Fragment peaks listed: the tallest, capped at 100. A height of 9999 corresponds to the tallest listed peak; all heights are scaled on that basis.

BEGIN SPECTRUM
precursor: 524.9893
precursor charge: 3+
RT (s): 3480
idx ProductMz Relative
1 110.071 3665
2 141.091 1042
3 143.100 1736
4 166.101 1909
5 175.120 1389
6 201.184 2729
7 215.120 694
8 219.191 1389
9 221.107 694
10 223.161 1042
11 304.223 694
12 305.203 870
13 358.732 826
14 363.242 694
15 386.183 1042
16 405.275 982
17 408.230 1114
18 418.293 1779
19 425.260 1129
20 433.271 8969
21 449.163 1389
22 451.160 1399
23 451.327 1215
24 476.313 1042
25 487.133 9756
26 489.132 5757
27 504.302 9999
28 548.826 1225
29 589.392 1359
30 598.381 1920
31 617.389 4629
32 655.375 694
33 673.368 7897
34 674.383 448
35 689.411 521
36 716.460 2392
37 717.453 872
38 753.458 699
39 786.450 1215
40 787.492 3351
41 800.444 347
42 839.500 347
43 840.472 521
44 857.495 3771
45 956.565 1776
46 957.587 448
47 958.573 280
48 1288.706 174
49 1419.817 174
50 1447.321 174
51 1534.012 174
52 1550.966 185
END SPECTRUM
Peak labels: {"y1": 175.120, "y3": 425.260, "y5": 673.368, "y6": 786.450, "y7": 857.495, "y8": 956.565, "b1": 433.271, "b2": 504.302, "b3": 617.389, "b4": 716.460, "b5": 787.492, "y3-NH3": 408.230, "y5-H2O": 655.375, "y7-H2O": 839.500, "y7-NH3": 840.472, "a1": 405.275, "a2": 476.313, "a3": 589.392, "internal FTH": 386.183, "immonium H": 110.071}
Best hit: [iTRAQ8plex]-QALVAIFTHLR - near certain, 99%
Theoretical neutral mass: 1571.9455 Da
Precursor error: +0.4 ppm
Matched intensity: 57%
Bond coverage: 8 of 10
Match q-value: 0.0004
Residues the ladder does not order: F7-T8, H9-L10

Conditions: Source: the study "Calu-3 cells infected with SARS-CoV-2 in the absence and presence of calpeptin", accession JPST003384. organism=Homo sapiens. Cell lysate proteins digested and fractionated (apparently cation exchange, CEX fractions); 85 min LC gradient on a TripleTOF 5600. Sample details: strain: Calu-3; material: cells. Protease: trypsin. MS instrument: TripleTOF 5600.